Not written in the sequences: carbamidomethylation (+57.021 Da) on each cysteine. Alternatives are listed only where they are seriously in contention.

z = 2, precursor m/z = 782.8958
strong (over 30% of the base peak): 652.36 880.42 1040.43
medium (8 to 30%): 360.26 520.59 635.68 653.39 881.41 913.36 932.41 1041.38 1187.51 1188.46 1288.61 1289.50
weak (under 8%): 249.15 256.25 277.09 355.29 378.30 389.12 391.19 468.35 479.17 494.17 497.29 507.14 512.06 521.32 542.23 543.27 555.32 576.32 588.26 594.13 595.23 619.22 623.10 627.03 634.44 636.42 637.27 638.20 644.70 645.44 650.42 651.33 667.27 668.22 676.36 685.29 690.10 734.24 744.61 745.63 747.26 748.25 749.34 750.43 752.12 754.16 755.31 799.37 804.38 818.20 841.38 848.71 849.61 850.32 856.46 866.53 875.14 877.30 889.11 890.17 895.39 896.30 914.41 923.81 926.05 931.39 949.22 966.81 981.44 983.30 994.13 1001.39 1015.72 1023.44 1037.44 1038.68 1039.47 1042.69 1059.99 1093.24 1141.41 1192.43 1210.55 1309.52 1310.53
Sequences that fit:
- FETFCLDPSLVTK[Label:13C(6)15N(2)] (prob. 0.99)
Mods: a heavy SILAC label on K13
Calculated mass: 1563.7734 Da
Precursor mass error: +2.3 ppm
Explained intensity: 64%
Protein match: Signal recognition particle subunit SRP68 (SRP68, Q9UHB9)
Position in protein: 558-570
Species: Homo sapiens
Observed mass: 1563.777 Da
Order taken from the database: F1-E2, L6-D7, T12-K13
Peak assignments:
a(2)	249.15
y(2)	256.25
b(2)	277.09
y(3)	355.29
y(4)	468.35
b(4)-H2O	507.14
y(9)(2+)	520.59
y(5)	555.32
y(11)-H2O(2+)	635.68
y(6)	652.36
y(6)+i	653.39
b(5)-H2O	667.27
b(5)	685.29
y(7)-H2O	749.34
y(8)	880.42
y(8)+i	881.41
b(7)-H2O	895.39
b(7)-H2O+i	896.30
b(7)	913.36
b(7)+i	914.41
y(9)-NH3	1023.44
y(9)	1040.43
y(9)+i	1041.38
y(10)	1187.51
y(10)+i	1188.46
b(10)-H2O	1192.43
b(10)	1210.55
y(11)	1288.61
y(11)+i	1289.50
b(11)	1309.52
b(11)+i	1310.53

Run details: The sample was sourced from Homo sapiens. The sample: strain: RPE-1; material: cell lysate; extract: GFP nanotrap immunoprecipitation; silac channels: GFP (light), GFP-SNX3 (medium), GFP-SNX12 (heavy). Protein digestion was performed with trypsin. For these measurements the instrument was LTQ Orbitrap Velos and fragmentation was done by CID. Low-resolution MS/MS; allow 0.5 m/z on fragment masses.